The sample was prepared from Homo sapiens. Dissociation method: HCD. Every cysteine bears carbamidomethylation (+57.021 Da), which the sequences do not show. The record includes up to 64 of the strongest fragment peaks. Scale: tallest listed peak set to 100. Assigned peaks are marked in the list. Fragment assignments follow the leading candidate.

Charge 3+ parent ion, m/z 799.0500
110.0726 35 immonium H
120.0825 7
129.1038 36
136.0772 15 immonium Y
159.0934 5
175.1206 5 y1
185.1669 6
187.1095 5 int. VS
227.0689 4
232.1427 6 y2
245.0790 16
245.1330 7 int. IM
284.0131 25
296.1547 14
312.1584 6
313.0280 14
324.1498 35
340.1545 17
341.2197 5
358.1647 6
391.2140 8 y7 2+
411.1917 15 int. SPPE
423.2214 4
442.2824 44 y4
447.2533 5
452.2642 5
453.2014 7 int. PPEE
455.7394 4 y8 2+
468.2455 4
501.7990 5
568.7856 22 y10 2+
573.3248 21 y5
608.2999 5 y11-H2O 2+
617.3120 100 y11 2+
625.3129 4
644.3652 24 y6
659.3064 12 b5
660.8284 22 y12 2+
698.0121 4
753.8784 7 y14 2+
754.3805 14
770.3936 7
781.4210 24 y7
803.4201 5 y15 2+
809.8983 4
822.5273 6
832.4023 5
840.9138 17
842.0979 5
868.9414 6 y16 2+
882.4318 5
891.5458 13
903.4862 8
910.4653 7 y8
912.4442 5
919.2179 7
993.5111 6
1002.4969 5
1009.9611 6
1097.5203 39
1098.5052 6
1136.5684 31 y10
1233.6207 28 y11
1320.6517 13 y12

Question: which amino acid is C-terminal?
R (arginine).

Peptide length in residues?
21 residues.

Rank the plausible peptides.
YMNHIMVSVSPPEEHAMPIGR - strong

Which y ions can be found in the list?
y1, y2, y4, y5, y6, y7, y8, y10, y11, y12, y14, y15 and y16.

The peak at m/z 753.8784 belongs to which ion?
The peak at m/z 753.8784 belongs to y14 2+, i.e. the last 14 residues (SVSPPEEHAMPIGR), charge 2+.

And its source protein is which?
Transcription factor ETV6 (ETV6, P41212), residues 314 to 334.

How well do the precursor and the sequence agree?
Calculated m/z: 799.0500; error: 0.0 ppm.